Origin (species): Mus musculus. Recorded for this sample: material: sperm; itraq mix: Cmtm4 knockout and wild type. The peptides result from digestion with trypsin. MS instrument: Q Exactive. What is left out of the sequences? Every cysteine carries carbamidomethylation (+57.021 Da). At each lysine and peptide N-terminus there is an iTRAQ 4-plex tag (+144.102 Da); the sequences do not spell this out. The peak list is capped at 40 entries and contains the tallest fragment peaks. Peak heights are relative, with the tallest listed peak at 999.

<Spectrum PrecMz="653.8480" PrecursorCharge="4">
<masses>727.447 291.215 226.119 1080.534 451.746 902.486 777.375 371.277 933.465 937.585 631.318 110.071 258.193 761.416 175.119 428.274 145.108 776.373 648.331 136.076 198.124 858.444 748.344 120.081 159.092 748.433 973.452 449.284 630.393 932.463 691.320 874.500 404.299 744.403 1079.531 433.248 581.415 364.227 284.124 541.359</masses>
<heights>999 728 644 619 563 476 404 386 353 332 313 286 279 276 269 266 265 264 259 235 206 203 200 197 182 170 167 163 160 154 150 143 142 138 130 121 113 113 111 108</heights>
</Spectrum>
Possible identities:
1. AQTEGINISEEALNHLGEIGTK [strong]
Modified residues: only the fixed ones
Elemental formula: C106[13C]6H186N30[15N]2O39
Theoretical neutral mass: 2611.3697 Da
Error: -2.6 ppm
Backbone bonds with an ion: 6 of 21
Protein: RuvB-like 1 (Ruvbl1, P60122)
Assignments: {"291.215": "y1", "449.284": "y3", "748.433": "y6", "631.318": "b5", "744.403": "b6", "858.444": "b7", "110.071": "Imm-H", "145.108": "intact tag"}